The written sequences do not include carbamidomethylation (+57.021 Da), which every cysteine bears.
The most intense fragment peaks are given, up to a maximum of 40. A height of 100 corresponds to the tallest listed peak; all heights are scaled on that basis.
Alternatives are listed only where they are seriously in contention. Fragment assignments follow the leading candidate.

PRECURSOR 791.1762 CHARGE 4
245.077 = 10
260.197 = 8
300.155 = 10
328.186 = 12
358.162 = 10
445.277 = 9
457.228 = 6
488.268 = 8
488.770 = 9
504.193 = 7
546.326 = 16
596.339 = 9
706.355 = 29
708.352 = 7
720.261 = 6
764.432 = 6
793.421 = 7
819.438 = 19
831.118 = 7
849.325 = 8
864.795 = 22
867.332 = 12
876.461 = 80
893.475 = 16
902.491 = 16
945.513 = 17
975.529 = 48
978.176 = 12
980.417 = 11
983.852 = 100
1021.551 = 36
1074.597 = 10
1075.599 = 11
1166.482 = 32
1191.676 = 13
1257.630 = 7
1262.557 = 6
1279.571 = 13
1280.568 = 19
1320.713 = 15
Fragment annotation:
m/z 764.432: y6
m/z 893.475: y7 +E
m/z 1021.551: y8 +K
m/z 1191.676: y10 +GL
m/z 596.339: y10 2+
m/z 1320.713: y11 +E
m/z 793.421: y20 3+
m/z 831.118: y21 3+ +L
m/z 864.795: y22 3+ +T
m/z 902.491: y23 3+ +L
m/z 945.513: y24 3+ +E
m/z 983.852: y25 3+ +D
m/z 328.186: b3 +VLD
m/z 457.228: b4 +E
m/z 876.461: y7-NH3
m/z 245.077: internal DE
m/z 300.155: internal IEG
m/z 358.162: internal LDE
Proposed peptide: VLDELTLARTDLEMQIEGLKEELAYLR
Probability: 0.90
Alternative assignments: n/a
Calculated mass: 3160.6690 Da
Share of listed intensity explained: 56%
From protein: Keratin, type I cytoskeletal 16 (KRT16, P08779)
Residues: 226-252
Taxon: Homo sapiens
Neutral mass: 3160.676 Da
Order not fixed by the main ion series: V1-L2, A8-I16, G18-L19, E22-R27

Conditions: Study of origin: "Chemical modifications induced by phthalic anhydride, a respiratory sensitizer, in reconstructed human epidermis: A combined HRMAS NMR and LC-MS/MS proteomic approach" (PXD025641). The sample under study is from Homo sapiens. Sample details: material: reconstructed human epidermis. Proteolytic enzyme: trypsin. The mass spectrometer was Q Exactive HF.